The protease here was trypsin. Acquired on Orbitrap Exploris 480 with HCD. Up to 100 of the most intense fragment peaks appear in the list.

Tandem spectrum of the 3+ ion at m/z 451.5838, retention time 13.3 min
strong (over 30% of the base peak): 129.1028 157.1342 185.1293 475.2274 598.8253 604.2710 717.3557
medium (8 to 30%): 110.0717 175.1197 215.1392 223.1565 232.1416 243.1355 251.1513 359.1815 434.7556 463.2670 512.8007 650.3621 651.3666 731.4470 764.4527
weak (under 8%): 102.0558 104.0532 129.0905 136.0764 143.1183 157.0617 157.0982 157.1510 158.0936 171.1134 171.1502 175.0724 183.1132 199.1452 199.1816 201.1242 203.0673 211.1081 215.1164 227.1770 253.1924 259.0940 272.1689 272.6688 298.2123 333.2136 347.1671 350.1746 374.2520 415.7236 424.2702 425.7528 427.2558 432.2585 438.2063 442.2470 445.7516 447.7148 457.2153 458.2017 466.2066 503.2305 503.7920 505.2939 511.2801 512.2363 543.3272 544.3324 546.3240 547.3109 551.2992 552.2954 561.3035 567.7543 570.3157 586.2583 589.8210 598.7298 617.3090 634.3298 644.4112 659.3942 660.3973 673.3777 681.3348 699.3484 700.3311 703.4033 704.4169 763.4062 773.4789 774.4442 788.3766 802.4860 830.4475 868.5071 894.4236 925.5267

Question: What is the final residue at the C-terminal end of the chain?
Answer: It is arginine (R).

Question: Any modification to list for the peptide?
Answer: Negative.

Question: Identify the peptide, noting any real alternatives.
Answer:
#1 GVGDVGHSVLKER - high, 99%

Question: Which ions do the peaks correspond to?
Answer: 102.0558 E immonium | 110.0717 H immonium | 129.1028 a2+ | 157.0982 b2+ | 158.0936 y1-NH3+ | 175.1197 y1+ | 425.7528 y7-H2O++ | 432.2585 y3+ | 434.7556 y7++ | 463.2670 y8++ | 503.7920 y9-H2O++ | 512.8007 y9++ | 570.3157 y10++ | 589.8210 b12++ | 598.8253 y11++ | 644.4112 y5+ | 731.4470 y6+ | 868.5071 y7+ | 925.5267 y8+

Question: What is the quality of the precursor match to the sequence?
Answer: A theoretical m/z of 451.5809 puts the error at +6.5 ppm.